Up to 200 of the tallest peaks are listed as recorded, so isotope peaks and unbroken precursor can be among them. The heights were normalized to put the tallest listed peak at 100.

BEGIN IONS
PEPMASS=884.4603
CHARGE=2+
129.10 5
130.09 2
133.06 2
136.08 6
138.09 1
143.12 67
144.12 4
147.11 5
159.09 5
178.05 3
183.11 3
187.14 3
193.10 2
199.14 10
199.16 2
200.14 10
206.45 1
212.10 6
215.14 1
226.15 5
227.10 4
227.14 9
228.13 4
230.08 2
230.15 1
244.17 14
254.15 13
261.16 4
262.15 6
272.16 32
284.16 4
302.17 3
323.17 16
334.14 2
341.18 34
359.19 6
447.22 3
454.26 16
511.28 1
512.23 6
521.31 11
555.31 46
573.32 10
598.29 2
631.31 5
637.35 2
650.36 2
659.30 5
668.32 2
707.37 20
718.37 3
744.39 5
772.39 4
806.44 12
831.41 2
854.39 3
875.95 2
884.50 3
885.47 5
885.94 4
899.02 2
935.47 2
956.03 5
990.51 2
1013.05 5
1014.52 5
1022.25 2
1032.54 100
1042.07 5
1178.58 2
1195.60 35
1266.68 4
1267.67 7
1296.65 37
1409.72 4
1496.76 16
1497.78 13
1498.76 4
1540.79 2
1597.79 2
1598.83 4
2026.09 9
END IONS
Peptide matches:
* [+57.0215]-ITSLTYPEVGEFLNK (probable, 85%)
* something else (unlikely, 15%)
Theoretical neutral mass: 1766.9091 Da
Error: -1.7 ppm
Bonds covered: 13 of 14
Protein match: Predicted metalloprotease, contains C-terminal PDZ domain (SAMN05444388_105107, A0A1M5NS18)
Precursor neutral mass: 1766.906 Da
Assigned peaks:
y1-H2O 129.10
y1-NH3 130.09
imm(Y) 136.08
a1 143.12
a1 isotope 144.12
y1 147.11
internal LT-CO 187.14
internal LN-CO 200.14
internal LT 215.14
internal PE 227.10
internal LN 228.13
a2 244.17
b2-H2O 254.15
y2 261.16
b2 272.16
internal TSL-H2O 284.16
internal TSL 302.17
internal GEF 334.14
b3-H2O 341.18
b3 359.19
internal GEFL 447.22
b4-H2O 454.26
internal PEVGE 512.23
y4 521.31
b5-H2O 555.31
b5 573.32
y10²⁺ 598.29
y5 650.36
internal PEVGEF 659.30
y6 707.37
b6-H2O 718.37
y7 806.44
p-NH3²⁺ 875.95
y8 935.47
y9-H2O 1014.52
y9 1032.54
y10-NH3 1178.58
y10 1195.60
y11 1296.65
y12 1409.72
y13 1496.76
y14 1597.79

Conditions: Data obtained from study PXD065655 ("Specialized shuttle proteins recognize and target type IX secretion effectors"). The biological material was derived from Flavobacterium johnsoniae. Experimental condition: strain: CJ1827 (streptomycin-resistant derivative of ATCC 17061); material: cell lysate; medium: Casitone Yeast Extract (CYE); extract: anti-GFP co-immunoprecipitation after DSSO cross-linking. Enzyme used for proteolysis: trypsin. Acquisition was done on Q Exactive Plus. The software merged each recognised isotope cluster into one peak at charge 1.